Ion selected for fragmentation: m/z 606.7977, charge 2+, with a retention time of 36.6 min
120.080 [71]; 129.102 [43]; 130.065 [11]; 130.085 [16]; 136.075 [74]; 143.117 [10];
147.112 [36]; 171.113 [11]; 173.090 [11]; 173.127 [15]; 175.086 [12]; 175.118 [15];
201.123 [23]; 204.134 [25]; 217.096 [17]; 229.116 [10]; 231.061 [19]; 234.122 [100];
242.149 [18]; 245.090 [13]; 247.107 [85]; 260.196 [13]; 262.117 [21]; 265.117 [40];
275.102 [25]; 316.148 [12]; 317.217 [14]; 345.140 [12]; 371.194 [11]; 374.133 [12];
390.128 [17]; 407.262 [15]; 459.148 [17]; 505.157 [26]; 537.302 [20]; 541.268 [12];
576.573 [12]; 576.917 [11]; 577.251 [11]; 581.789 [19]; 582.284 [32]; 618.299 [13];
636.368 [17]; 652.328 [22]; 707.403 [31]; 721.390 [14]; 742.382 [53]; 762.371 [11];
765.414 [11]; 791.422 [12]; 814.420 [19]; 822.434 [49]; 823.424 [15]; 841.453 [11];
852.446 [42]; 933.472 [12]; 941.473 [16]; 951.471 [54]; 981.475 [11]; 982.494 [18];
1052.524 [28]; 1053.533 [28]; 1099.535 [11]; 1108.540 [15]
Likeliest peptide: NFETDQAFIK, probability 0.99
Chemical formula: C55H81N13O18; Calculated monoisotopic mass: 1211.5823 Da; Explained intensity: 33%; Bonds covered: 6 of 9; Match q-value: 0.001; Order not shown by the fragments: N1-F2, D5-A7
Marked peaks:
120.08: F immonium
129.10: y1-H2O
130.09: y1-NH3
147.11: y1
234.12: a2
245.09: b2-NH3
260.20: y2
262.12: b2
345.14: int. TDQ
374.13: b3-NH3
407.26: y3
541.27: y9-NH3 2+
721.39: y6
822.43: y7
933.47: y8-H2O
951.47: y8

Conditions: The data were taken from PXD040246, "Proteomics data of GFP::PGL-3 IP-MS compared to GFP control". The sample analysed here came from Caenorhabditis elegans. Sample details: material: embryos; treatment: heat stress (26 °C); extract: GFP-Trap immunoprecipitation. The proteins underwent trypsin digestion. Instrument: Orbitrap Exploris 480 (fragmentation by HCD).